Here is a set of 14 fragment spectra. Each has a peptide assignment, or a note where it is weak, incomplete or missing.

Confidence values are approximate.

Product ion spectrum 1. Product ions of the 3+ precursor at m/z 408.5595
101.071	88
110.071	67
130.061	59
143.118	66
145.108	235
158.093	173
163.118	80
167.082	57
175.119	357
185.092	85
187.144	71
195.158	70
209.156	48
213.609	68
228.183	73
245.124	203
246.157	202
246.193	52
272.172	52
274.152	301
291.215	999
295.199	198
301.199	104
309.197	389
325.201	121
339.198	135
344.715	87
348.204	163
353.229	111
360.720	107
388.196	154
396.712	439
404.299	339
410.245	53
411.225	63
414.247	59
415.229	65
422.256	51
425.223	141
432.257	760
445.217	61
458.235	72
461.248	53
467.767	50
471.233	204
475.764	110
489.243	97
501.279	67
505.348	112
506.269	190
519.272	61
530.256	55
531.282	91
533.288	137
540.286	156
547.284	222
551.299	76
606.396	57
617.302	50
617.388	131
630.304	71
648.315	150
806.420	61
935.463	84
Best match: (itraq4)-EMK(itraq4)N(deam)GLSR
Confidence: confident
Other contenders: none found
PTMs: an iTRAQ 4-plex tag on the N-terminus, an iTRAQ 4-plex tag on K3 and deamidation on N4
Ion assignments: 145.11 is intact tag, 158.09 is y1-NH3, 175.12 is y1, 245.12 is y2-NH3, 246.16 is a1, 274.15 is b1, 339.20 is b3 2+, 388.20 is b4-NH3 2+, 396.71 is b4 2+, 410.25 is y6 2+, 414.25 is y4-H2O, 415.23 is y4-NH3, 425.22 is b5 2+, 432.26 is y4, 475.76 is y7 2+, 519.27 is int(MK(itraq4)N(deam)), 530.26 is y5-NH3, 547.28 is y5

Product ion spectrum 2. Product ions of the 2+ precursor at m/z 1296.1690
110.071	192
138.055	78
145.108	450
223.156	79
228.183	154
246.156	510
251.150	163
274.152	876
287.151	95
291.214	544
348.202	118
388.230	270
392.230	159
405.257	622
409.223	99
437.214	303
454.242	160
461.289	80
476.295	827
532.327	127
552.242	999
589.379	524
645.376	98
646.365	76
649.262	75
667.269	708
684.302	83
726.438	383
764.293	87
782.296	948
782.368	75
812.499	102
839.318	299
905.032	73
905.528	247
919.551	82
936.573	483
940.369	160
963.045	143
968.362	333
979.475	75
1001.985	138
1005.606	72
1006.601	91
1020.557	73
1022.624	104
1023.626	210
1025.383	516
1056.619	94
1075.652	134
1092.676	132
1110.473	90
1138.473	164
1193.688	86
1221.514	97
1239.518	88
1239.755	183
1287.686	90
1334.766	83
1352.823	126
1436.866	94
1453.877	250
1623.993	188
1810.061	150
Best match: (itraq4)-EYDDN(deam)GEGITIFRPLHLANK(itraq4)
Confidence: confident
Other contenders: none found
PTMs: an iTRAQ 4-plex tag on the N-terminus, deamidation on N5 and an iTRAQ 4-plex tag on K20
Ion assignments: 110.07 is imm. H, 145.11 is intact tag, 223.16 is int(LH-CO), 246.16 is a1, 251.15 is int(LH), 274.15 is b1, 291.21 is y1, 348.20 is int(PLH), 388.23 is y2-NH3, 405.26 is y2, 409.22 is a2, 437.21 is b2, 461.29 is int(PLHL), 476.30 is y3, 532.33 is int(PLHLA), 552.24 is b3, 589.38 is y4, 646.37 is int(PLHLAN), 649.26 is b4-H2O, 667.27 is b4, 726.44 is y5, 764.29 is b5-H2O, 782.30 is b5, 812.50 is y13 2+, 839.32 is b6, 905.53 is y15 2+, 919.55 is y7-NH3, 936.57 is y7, 940.37 is a7, 963.05 is y16 2+, 968.36 is b7, 1001.99 is b16 2+, 1020.56 is y17 2+, 1025.38 is b8, 1075.65 is y8-NH3, 1092.68 is y8, 1110.47 is a9, 1138.47 is b9, 1221.51 is b10-H2O, 1239.52 is b10, 1239.76 is y9, 1352.82 is y10, 1453.88 is y11, 1623.99 is y13, 1810.06 is y15

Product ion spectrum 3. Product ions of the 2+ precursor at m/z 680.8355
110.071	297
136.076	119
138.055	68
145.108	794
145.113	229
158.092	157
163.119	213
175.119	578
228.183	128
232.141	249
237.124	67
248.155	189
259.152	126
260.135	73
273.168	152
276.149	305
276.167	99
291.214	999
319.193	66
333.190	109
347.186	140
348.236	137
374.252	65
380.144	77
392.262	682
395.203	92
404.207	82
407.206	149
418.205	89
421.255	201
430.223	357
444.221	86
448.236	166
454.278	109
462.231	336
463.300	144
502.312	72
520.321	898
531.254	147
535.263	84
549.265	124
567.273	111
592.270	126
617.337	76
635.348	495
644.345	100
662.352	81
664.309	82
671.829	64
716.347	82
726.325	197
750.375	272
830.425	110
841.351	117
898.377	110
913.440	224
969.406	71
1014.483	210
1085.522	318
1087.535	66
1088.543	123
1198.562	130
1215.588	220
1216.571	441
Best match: (itraq4)-MATYDDGATK(itraq4)
Confidence: confident
Other contenders: none found
PTMs: an iTRAQ 4-plex tag on the N-terminus and an iTRAQ 4-plex tag on K10; Specificity: one end was not made by the enzyme
Ion assignments: 136.08 is imm. Y, 145.11 is intact tag, 248.16 is a1, 276.15 is b1, 291.21 is y1, 319.19 is a2, 347.19 is b2, 374.25 is y2-H2O, 380.14 is int(TYD), 392.26 is y2, 430.22 is b3-H2O, 448.24 is b3, 463.30 is y3, 502.31 is y4-H2O, 520.32 is y4, 617.34 is y5-H2O, 635.35 is y5, 671.83 is parent-H2O 2+, 726.33 is b5, 750.38 is y6, 841.35 is b6, 898.38 is b7, 913.44 is y7, 969.41 is b8, 1014.48 is y8, 1085.52 is y9

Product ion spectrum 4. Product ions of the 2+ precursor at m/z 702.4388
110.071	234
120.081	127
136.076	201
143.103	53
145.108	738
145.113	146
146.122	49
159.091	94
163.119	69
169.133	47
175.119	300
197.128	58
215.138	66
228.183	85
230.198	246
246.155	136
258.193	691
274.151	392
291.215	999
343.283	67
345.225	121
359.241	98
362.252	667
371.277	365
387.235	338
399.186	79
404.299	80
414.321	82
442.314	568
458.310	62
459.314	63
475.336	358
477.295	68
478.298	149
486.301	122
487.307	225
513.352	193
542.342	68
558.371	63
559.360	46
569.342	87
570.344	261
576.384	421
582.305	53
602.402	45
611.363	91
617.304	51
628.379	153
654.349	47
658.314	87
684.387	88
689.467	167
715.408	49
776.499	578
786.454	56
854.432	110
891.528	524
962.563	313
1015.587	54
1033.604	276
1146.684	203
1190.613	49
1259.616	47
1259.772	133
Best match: (itraq4)-IIAAN(deam)SITLAK(itraq4)
Confidence: confident
Other contenders: none found
PTMs: an iTRAQ 4-plex tag on the N-terminus, deamidation on N5 and an iTRAQ 4-plex tag on K11
Ion assignments: 145.11 is intact tag, 197.13 is int(IT-H2O), 215.14 is int(IT), 230.20 is a1, 258.19 is b1, 291.22 is y1, 343.28 is a2, 345.23 is y2-NH3, 362.25 is y2, 371.28 is b2, 414.32 is a3, 442.31 is b3, 458.31 is y3-NH3, 475.34 is y3, 513.35 is b4, 558.37 is y4-H2O, 559.36 is y4-NH3, 576.38 is y4, 628.38 is b5, 689.47 is y5, 715.41 is b6, 776.50 is y6, 891.53 is y7, 962.56 is y8, 1015.59 is y9-H2O, 1033.60 is y9, 1146.68 is y10

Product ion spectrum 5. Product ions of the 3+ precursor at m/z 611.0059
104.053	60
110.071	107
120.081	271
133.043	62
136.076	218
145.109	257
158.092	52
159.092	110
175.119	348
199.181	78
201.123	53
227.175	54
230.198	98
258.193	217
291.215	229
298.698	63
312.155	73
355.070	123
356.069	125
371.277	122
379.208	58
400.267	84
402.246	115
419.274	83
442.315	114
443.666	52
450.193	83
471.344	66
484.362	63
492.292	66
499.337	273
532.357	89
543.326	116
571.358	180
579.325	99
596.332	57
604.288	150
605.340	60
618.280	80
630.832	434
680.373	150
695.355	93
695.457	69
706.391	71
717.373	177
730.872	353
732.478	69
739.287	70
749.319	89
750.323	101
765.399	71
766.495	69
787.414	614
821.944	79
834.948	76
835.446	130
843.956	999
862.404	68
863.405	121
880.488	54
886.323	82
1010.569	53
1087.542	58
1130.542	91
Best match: none found

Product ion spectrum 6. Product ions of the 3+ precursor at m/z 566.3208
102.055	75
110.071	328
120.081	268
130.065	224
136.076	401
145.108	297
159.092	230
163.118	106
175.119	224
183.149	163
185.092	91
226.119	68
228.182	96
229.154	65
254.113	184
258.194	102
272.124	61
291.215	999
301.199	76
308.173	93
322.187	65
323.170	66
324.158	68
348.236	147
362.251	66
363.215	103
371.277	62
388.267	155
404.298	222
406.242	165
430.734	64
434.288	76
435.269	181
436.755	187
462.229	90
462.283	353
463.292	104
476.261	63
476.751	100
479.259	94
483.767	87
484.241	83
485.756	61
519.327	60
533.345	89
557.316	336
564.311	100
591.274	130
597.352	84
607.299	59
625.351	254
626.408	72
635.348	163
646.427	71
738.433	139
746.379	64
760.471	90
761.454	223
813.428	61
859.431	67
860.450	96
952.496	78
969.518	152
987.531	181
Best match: (itraq4)-FAVYLPPQAESGK(itraq4) as its M+2 isotope
Confidence: confident
Other contenders: none found
PTMs: an iTRAQ 4-plex tag on the N-terminus and an iTRAQ 4-plex tag on K13
Ion assignments: 102.06 is imm. E, 120.08 is imm. F, 136.08 is imm. Y, 145.11 is intact tag, 291.22 is y1, 323.17 is int(PPQ), 348.24 is y2, 363.22 is b2, 430.73 is y7 2+, 434.29 is a3, 435.27 is y3, 462.28 is b3, 479.26 is y8 2+, 564.31 is y4, 597.35 is a4, 625.35 is b4, 635.35 is y5, 738.43 is b5, 746.38 is y6-NH3

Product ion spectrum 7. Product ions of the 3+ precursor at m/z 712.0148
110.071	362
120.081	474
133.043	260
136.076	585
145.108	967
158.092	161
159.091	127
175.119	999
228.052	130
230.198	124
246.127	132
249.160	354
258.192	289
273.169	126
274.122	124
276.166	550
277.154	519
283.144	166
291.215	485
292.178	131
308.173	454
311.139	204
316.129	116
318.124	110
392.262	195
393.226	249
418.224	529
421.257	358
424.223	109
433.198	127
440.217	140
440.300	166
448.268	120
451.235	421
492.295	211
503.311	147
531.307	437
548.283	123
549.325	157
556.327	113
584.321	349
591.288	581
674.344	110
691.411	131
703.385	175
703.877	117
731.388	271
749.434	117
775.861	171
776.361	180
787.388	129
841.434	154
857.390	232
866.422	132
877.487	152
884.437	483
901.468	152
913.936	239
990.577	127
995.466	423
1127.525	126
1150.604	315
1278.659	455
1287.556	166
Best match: (itraq4)-YLYFVC(cam)NEPGRPW(diox)TR
Confidence: fairly confident
Other contenders: none found
PTMs: an iTRAQ 4-plex tag on the N-terminus, carbamidomethylation on C6 and dioxidation on W13
Ion assignments: 120.08 is imm. F, 133.04 is imm. C(cam), 136.08 is imm. Y, 145.11 is intact tag, 158.09 is y1-NH3, 159.09 is imm. W, 175.12 is y1, 249.16 is int(LY-CO), 276.17 is y2, 277.15 is int(LY), 283.14 is int(YF-CO), 308.17 is b1, 311.14 is int(YF), 316.13 is int(PW(diox)), 421.26 is b2, 424.22 is int(LYF), 451.24 is y7 2+, 556.33 is a3, 584.32 is b3, 591.29 is y4, 731.39 is b4, 775.86 is y12 2+, 776.36 is y12 2+ 13C, 787.39 is y6-NH3, 857.39 is y13 2+, 884.44 is y7-NH3, 901.47 is y7, 913.94 is y14 2+, 1127.53 is y9-NH3, 1287.56 is y10-NH3

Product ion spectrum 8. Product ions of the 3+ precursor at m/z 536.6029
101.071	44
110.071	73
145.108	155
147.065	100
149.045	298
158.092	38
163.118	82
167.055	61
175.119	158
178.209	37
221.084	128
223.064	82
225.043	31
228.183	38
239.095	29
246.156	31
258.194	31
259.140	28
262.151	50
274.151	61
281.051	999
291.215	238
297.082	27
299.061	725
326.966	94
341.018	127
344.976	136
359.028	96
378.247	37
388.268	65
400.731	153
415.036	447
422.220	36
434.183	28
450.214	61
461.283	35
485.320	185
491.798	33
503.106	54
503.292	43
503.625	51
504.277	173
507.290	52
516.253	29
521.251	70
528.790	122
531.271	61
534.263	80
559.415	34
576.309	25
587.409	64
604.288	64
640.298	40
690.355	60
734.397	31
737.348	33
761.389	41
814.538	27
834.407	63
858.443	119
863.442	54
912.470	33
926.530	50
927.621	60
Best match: (itraq4)-SSMATQPANTQATR
Confidence: fairly confident
Other contenders: none found
PTMs: an iTRAQ 4-plex tag on the N-terminus; Specificity: one end was not made by the enzyme
Ion assignments: 101.07 is imm. Q, 145.11 is intact tag, 158.09 is y1-NH3, 175.12 is y1, 259.14 is y2-NH3, 422.22 is a3, 450.21 is b3, 521.25 is b4, 576.31 is y5, 604.29 is b5-H2O, 690.36 is y6, 761.39 is y7, 858.44 is y8

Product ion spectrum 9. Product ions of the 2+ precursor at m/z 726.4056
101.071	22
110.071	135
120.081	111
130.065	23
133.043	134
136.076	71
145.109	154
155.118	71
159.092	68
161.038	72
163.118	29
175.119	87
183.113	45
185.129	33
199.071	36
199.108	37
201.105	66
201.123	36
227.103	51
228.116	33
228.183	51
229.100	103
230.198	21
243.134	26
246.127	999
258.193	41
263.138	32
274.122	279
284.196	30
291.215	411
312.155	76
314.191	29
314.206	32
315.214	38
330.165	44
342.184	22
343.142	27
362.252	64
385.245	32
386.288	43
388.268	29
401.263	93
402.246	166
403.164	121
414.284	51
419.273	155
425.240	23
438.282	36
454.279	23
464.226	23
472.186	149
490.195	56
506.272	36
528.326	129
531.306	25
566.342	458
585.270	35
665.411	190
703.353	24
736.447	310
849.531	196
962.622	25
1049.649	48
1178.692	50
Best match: C(cam)IESLIAVFQK(itraq4)
Confidence: confident
Other contenders: none found
PTMs: carbamidomethylation on C1 and an iTRAQ 4-plex tag on K11
Ion assignments: 101.07 is imm. Q, 120.08 is imm. F, 133.04 is a1, 145.11 is intact tag, 183.11 is int(SL-H2O), 185.13 is int(IA), 201.12 is int(SL), 243.13 is int(IE), 246.13 is a2, 274.12 is b2, 284.20 is int(IAV), 291.22 is y1, 312.16 is int(IES-H2O), 314.21 is int(SLI), 330.17 is int(IES), 385.25 is int(SLIA), 401.26 is y2-H2O, 402.25 is y2-NH3, 403.16 is b3, 419.27 is y2, 472.19 is b4-H2O, 490.20 is b4, 566.34 is y3, 585.27 is b5-H2O, 665.41 is y4, 736.45 is y5, 849.53 is y6, 962.62 is y7, 1049.65 is y8, 1178.69 is y9

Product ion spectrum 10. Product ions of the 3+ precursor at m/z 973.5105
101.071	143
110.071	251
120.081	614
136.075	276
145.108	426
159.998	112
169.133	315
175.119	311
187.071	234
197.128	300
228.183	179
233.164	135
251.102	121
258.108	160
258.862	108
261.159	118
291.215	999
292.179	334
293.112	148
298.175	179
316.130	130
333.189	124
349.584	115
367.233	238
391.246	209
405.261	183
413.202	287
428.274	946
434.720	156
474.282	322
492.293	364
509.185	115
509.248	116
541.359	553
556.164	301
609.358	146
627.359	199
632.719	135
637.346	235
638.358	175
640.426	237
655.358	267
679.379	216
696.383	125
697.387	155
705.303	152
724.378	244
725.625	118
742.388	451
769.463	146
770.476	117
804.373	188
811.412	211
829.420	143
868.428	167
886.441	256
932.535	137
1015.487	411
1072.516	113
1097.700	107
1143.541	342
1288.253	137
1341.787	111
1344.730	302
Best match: (itraq4)-FVTYSSGEQLFGLPVTDYEVLHK(itraq4) as its M+1 isotope
Confidence: confident
Other contenders: none found
PTMs: an iTRAQ 4-plex tag on the N-terminus and an iTRAQ 4-plex tag on K23
Ion assignments: 101.07 is imm. Q, 110.07 is imm. H, 120.08 is imm. F, 136.08 is imm. Y, 145.11 is intact tag, 169.13 is int(PV-CO), 187.07 is int(GE), 197.13 is int(PV), 233.16 is int(LF-CO), 251.10 is int(YS), 258.11 is int(EQ), 261.16 is int(LF), 291.22 is y1, 292.18 is b1, 293.11 is int(YE), 298.18 is int(PVT), 367.23 is int(GLPV), 391.25 is b2, 413.20 is int(PVTD), 428.27 is y2, 474.28 is b3-H2O, 492.29 is b3, 509.19 is int(TDYE), 541.36 is y3, 627.36 is a4, 637.35 is b4-H2O, 640.43 is y4, 655.36 is b4, 724.38 is b5-H2O, 742.39 is b5, 769.46 is y5, 811.41 is b6-H2O, 829.42 is b6, 868.43 is b7-H2O, 886.44 is b7, 932.54 is y6, 1015.49 is b8, 1143.54 is b9, 1344.73 is y10

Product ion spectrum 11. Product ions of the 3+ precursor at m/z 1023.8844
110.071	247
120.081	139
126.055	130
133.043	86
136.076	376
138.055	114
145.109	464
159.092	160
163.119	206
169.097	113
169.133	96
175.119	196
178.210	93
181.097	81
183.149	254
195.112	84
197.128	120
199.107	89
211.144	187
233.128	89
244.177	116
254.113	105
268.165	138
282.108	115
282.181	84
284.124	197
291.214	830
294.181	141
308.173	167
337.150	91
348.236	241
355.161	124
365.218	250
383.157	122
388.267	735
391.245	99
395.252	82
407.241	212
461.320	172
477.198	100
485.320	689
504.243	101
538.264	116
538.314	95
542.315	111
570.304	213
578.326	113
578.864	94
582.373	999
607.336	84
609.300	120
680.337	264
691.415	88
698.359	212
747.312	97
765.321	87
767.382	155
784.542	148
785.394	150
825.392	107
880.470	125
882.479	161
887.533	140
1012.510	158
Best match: (itraq4)-YVYQSLNYPADAPLN(deam)GPPVAPLPPPK(itraq4) as its M+2 isotope
Confidence: fairly confident
Other contenders: none found
PTMs: an iTRAQ 4-plex tag on the N-terminus, deamidation on N15 and an iTRAQ 4-plex tag on K26
Ion assignments: 136.08 is imm. Y, 145.11 is intact tag, 169.10 is int(PA), 169.13 is int(PV-CO), 183.15 is int(PL-CO), 195.11 is int(PP), 197.13 is int(PV), 211.14 is int(PL), 268.17 is int(PVA), 282.18 is int(APL), 284.12 is int(PAD), 291.21 is y1, 294.18 is int(PPV), 308.17 is b1, 348.24 is y5 2+, 355.16 is int(PADA), 365.22 is int(PPVA), 388.27 is y2, 407.24 is b2, 485.32 is y3, 570.30 is b3, 578.86 is y10 2+, 582.37 is y4, 698.36 is b4, 767.38 is b5-H2O, 785.39 is b5, 880.47 is b6-H2O

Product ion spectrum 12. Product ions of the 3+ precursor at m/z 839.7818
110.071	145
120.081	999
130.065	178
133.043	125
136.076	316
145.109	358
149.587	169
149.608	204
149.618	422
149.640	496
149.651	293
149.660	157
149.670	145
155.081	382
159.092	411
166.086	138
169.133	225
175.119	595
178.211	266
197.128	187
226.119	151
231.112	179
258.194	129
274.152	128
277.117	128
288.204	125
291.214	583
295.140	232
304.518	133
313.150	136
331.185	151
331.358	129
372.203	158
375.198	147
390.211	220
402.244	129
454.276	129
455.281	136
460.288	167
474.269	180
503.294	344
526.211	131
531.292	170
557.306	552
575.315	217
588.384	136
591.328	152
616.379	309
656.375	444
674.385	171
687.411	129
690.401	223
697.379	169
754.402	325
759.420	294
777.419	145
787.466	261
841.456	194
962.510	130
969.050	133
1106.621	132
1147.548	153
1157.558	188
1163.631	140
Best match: (itraq4)-TLTMVSLGC(cam)GFVGPVVGGWYK(itraq4) as its M+1 isotope
Confidence: fairly confident
Other contenders: none found
PTMs: an iTRAQ 4-plex tag on the N-terminus, carbamidomethylation on C9 and an iTRAQ 4-plex tag on K21
Ion assignments: 120.08 is imm. F, 133.04 is imm. C(cam), 136.08 is imm. Y, 145.11 is intact tag, 159.09 is imm. W, 291.21 is y1, 454.28 is y2, 460.29 is b3, 591.33 is b4, 690.40 is b5, 697.38 is y4, 754.40 is y5, 759.42 is b6-H2O, 777.42 is b6, 1106.62 is y9

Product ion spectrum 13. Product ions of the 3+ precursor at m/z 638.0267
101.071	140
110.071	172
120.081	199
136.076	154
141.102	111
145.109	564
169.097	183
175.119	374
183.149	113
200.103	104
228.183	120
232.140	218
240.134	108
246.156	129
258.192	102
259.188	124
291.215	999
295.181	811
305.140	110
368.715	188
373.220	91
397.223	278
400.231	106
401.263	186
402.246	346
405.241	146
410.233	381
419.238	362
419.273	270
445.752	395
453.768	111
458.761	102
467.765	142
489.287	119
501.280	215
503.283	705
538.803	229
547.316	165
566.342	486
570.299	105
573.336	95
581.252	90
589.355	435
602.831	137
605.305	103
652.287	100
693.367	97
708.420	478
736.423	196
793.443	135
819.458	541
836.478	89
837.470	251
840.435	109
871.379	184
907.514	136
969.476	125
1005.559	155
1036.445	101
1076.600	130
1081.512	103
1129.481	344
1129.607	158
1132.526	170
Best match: (itraq4)-GK(itraq4)DFTPAAQAAFQK(itraq4)
Confidence: confident
Other contenders: none found
PTMs: an iTRAQ 4-plex tag on the N-terminus, an iTRAQ 4-plex tag on K2 and an iTRAQ 4-plex tag on K14; Specificity: one end was not made by the enzyme
Ion assignments: 101.07 is imm. Q, 120.08 is imm. F, 141.10 is int(PA-CO), 145.11 is intact tag, 169.10 is int(PA), 200.10 is int(AQ), 240.13 is int(PAA), 291.22 is y1, 295.18 is b3 2+, 368.72 is b4 2+, 401.26 is y2-H2O, 402.25 is y2-NH3, 410.23 is b5-H2O 2+, 419.24 is b5 2+, 419.27 is y2, 458.76 is b6-H2O 2+, 467.77 is b6 2+, 503.28 is b7 2+, 538.80 is b8 2+, 566.34 is y3, 589.36 is b3, 602.83 is b9 2+, 708.42 is y5, 736.42 is b4, 819.46 is b5-H2O, 836.48 is y6, 837.47 is b5, 907.51 is y7, 1005.56 is b7, 1076.60 is b8

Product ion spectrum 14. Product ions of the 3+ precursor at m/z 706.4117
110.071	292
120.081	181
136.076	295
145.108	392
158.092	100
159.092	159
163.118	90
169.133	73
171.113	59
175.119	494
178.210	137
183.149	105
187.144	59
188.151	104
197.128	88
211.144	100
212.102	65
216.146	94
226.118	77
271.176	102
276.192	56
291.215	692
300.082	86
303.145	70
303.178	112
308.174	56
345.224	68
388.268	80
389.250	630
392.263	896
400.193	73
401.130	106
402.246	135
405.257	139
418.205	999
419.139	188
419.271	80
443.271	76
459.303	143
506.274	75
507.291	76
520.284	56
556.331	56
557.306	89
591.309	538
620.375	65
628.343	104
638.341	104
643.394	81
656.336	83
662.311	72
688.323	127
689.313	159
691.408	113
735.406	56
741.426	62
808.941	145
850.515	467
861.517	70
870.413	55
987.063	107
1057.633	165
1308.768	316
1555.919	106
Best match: (itraq4)-ASDPILYRPVAVALDTK(itraq4)
Confidence: confident
Other contenders: none found
PTMs: an iTRAQ 4-plex tag on the N-terminus and an iTRAQ 4-plex tag on K17; Specificity: one end was not made by the enzyme
Ion assignments: 136.08 is imm. Y, 145.11 is intact tag, 188.15 is a1, 216.15 is b1, 291.22 is y1, 303.18 is b2, 392.26 is y2, 400.19 is b3-H2O, 418.21 is b3, 507.29 is y3, 620.38 is y4, 628.34 is b5, 643.39 is int(PILYR), 691.41 is y5, 741.43 is b6, 850.52 is y14 2+, 861.52 is y7, 1057.63 is y9

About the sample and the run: Species of origin: Mus musculus. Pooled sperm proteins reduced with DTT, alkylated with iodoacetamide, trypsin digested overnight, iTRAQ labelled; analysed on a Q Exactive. Sample conditions: material: sperm; itraq mix: Cmtm4 knockout and wild type. Digest: trypsin. What were the spectra measured on? Q Exactive.